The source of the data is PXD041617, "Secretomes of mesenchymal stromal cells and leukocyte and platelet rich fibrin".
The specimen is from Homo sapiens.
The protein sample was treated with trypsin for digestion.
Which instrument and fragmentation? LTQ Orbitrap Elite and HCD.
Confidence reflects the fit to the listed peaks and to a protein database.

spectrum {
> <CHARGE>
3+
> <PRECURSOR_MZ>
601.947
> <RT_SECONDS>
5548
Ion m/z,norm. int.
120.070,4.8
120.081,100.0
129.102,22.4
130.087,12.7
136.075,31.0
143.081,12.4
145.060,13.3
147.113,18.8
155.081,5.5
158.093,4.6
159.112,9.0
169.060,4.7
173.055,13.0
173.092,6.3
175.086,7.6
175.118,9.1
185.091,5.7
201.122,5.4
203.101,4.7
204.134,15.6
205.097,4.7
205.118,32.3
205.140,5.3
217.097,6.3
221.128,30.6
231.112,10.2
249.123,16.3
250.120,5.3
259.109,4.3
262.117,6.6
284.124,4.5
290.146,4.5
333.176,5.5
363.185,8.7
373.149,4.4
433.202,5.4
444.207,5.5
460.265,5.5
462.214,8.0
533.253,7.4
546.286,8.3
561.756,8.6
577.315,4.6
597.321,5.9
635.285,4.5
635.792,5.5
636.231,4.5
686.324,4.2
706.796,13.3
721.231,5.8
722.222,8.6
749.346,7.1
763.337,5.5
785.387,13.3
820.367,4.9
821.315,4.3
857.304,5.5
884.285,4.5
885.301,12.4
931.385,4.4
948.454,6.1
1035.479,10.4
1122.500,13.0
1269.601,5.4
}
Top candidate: AASGFTFSSYGMHWVR (0.99)
Modified residues: none
Theoretical neutral mass: 1802.8199 Da
Bond coverage: 9 of 15
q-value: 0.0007
Precursor neutral mass: 1802.819 Da
Termini: one end was not made by the enzyme
Peak labels: y(1) = 175.118 | y(3) = 460.265 | y(4) = 597.321 | y(6) = 785.387 | y(7) = 948.454 | y(8) = 1035.479 | y(9) = 1122.500 | y(9)++ = 561.756 | y(10) = 1269.601 | y(10)++ = 635.285 | b(2) = 143.081 | y(1)-NH3 = 158.093 | imm(F) = 120.081 | imm(Y) = 136.075 | y(10)++ 13C = 635.792